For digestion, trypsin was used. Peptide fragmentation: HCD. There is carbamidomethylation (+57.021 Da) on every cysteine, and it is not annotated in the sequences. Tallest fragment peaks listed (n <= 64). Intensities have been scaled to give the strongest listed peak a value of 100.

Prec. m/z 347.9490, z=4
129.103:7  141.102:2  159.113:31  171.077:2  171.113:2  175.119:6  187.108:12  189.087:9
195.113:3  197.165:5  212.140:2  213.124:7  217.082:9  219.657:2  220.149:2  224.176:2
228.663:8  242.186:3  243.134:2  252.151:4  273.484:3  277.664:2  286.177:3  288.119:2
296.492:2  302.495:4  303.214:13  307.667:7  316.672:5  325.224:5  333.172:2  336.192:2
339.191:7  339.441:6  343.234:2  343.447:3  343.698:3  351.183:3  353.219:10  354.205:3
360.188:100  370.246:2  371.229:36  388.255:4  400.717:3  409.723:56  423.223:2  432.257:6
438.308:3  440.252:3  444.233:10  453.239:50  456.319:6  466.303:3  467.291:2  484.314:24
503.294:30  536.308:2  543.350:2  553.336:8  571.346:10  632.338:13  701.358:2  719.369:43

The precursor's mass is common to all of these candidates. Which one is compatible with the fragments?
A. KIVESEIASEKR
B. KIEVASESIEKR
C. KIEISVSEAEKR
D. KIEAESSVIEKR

KIEISVSEAEKR, candidate C. b and y ions matched: 4 for A, 5 for B, 18 for C and 5 for D.

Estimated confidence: firm
Assigned peaks: {"int SV-CO": 159.113, "y1": 175.119, "int SV": 187.108, "int SE-CO": 189.087, "int SE": 217.082, "b2-H2O": 224.176, "b2": 242.186, "int IE": 243.134, "y4(2+)": 252.151, "y7(3+)": 273.484, "b5-NH3(2+)": 277.664, "b5(2+)": 286.177, "int SEA": 288.119, "y8(3+)": 302.495, "y2": 303.214, "y5-H2O(2+)": 307.667, "y5(2+)": 316.672, "a3": 343.234, "parent-H2O(4+)": 343.447, "parent-H2O(4+) 13C": 343.698, "y6-H2O(2+)": 351.183, "b3-H2O": 353.219, "b3-NH3": 354.205, "y6(2+)": 360.188, "b3": 371.229, "y7-H2O(2+)": 400.717, "y7(2+)": 409.723, "y3": 432.257, "y8-H2O(2+)": 444.233, "y8(2+)": 453.239, "a4": 456.319, "b4-H2O": 466.303, "b4-NH3": 467.291, "b4": 484.314, "y4": 503.294, "a5": 543.350, "b5-H2O": 553.336, "b5": 571.346, "y5": 632.338, "y6-H2O": 701.358, "y6": 719.369}